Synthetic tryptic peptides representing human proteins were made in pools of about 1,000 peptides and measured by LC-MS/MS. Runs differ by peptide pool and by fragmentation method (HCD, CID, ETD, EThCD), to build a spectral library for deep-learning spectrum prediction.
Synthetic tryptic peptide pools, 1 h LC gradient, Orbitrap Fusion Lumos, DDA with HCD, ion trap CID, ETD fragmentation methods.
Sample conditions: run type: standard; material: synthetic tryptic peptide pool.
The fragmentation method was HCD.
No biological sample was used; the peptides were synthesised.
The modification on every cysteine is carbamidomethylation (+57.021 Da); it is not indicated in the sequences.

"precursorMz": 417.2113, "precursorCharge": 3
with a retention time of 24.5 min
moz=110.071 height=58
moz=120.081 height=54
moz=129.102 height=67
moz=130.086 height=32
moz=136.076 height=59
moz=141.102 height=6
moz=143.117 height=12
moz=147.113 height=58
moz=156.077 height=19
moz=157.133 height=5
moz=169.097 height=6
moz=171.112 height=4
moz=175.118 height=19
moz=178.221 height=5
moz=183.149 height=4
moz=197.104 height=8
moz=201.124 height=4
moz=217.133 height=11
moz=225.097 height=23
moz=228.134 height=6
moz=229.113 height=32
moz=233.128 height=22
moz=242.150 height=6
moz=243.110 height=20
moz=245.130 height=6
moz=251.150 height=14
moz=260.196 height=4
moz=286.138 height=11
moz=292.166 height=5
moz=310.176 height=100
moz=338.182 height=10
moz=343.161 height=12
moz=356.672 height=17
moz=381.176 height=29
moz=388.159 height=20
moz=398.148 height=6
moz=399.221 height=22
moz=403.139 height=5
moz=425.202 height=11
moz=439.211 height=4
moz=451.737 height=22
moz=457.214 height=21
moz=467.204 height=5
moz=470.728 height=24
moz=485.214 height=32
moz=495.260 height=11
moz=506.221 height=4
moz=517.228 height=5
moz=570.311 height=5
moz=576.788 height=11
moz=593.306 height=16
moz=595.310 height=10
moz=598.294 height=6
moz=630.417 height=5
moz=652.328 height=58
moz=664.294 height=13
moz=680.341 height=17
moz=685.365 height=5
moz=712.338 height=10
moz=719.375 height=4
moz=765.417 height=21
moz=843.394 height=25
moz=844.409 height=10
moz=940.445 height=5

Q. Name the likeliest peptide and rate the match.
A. PYSHLGGIDYK
Estimated probability: 99%

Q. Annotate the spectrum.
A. y1 147.113, y2 310.176, y3 425.202, y5 595.310, y6 652.328, y7 765.417, y8^2+ 451.737, y9^2+ 495.260, y10^2+ 576.788, b4 485.214, b4^2+ 243.110, b5 598.294, b7 712.338, b7^2+ 356.672, b9 940.445, b9^2+ 470.728, y1-H2O 129.102, y1-NH3 130.086, y2-H2O 292.166, b4-H2O 467.204, a2 233.128, a4 457.214, int. LG-CO 143.117, int. LG 171.112, int. SH-CO 197.104, int. SH 225.097, int. LGG 228.134, int. HL 251.150, int. GID 286.138, int. SHL 338.182, int. GGID 343.161, int. YSH 388.159, H immonium 110.071, Y immonium 136.076